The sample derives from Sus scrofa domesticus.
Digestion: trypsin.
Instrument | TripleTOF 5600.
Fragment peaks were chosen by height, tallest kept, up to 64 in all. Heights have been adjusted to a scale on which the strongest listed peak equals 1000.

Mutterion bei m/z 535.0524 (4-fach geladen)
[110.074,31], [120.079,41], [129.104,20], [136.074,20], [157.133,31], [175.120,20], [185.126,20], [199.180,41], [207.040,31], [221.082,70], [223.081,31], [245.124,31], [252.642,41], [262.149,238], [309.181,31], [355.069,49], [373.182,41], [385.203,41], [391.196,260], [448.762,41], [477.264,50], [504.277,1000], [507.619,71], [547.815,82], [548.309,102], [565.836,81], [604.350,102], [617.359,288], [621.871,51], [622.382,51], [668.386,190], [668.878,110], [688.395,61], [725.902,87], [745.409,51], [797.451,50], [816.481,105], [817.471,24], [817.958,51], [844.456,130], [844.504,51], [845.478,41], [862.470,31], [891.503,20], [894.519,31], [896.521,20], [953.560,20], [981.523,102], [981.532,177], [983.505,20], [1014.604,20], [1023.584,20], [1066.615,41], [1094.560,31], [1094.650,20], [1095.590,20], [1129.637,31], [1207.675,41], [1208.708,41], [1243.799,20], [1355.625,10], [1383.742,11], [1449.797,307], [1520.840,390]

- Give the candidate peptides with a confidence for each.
  AIFREQVHLIQNAIIESR
Reliability: confident

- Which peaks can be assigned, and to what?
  [(120.08, "immonium F"), (157.13, "a(2)"), (175.12, "y(1)"), (185.13, "b(2)"), (245.12, "y(2)-NH3"), (252.64, "y(4)²⁺"), (262.15, "y(2)"), (309.18, "y(5)²⁺"), (373.18, "y(3)-H2O"), (391.20, "y(3)"), (504.28, "y(4)"), (507.62, "b(13)³⁺"), (547.82, "b(9)²⁺"), (604.35, "b(10)²⁺"), (617.36, "y(5)"), (668.39, "b(11)²⁺"), (688.40, "y(6)"), (745.41, "b(6)"), (817.47, "b(14)²⁺"), (844.46, "b(7)"), (981.52, "b(8)"), (1207.68, "b(10)"), (1449.80, "b(12)"), (1520.84, "b(13)")]

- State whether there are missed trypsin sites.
  Missed cleavages: 1; C-terminal to R4.